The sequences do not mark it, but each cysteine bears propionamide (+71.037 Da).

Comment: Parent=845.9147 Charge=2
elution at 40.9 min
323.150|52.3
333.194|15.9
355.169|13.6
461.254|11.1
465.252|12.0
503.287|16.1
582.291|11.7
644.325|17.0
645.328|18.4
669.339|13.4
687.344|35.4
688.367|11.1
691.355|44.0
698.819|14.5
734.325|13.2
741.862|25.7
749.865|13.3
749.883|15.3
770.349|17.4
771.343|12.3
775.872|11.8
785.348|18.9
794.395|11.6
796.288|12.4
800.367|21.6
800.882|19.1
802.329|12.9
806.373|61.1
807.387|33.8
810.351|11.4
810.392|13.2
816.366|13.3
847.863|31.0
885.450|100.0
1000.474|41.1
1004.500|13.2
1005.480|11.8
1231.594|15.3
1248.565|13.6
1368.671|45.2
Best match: AHNPTGIDPTPEQWK, probability 0.99
Calculated monoisotopic mass: 1689.8111 Da
Share of listed intensity explained: 53%
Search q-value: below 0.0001
Source protein: Aspartate aminotransferase, cytoplasmic (GOT1, P17174)
Residues: 193-207
Termini: one end was not made by the enzyme
Identified fragments: 885.450: y7 | 806.373: b8 | 323.150: b3 | 1368.671: y12 | 691.355: b7 | 1000.474: y8 | 687.344: y5 | 741.862: y13 2+ | 333.194: y2 | 669.339: y5-H2O | 810.392: y14 2+ | 1004.500: b10 | 461.254: y3

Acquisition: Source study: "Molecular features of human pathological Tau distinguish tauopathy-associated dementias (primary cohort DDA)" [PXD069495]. Sample source (organism): Homo sapiens. Experimental condition: material: cerebral cortex; clinical group: chronic traumatic encephalopathy; extract: sarkosyl-insoluble fraction. Enzyme: trypsin. Instrument used: timsTOF Pro.